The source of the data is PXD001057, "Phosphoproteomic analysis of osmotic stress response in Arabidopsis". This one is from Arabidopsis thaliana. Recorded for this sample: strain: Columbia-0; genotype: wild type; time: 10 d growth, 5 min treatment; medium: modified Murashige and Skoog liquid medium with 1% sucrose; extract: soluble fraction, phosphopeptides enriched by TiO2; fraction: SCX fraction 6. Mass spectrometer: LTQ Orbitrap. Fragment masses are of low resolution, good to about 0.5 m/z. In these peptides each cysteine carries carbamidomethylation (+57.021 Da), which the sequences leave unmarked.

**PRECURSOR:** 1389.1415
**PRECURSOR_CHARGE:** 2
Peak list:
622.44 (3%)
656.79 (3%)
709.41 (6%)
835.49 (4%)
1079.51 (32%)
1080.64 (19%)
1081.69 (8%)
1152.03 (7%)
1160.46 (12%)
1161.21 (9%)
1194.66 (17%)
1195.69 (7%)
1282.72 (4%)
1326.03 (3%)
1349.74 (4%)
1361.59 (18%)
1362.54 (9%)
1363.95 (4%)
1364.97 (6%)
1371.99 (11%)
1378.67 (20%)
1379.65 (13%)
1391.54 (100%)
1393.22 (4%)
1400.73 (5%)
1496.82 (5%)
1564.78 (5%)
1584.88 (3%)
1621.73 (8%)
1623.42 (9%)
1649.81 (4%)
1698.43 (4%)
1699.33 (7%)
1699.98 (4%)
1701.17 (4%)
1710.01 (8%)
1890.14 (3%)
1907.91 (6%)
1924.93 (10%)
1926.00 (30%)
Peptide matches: unidentified
Observed mass: 2776.268 Da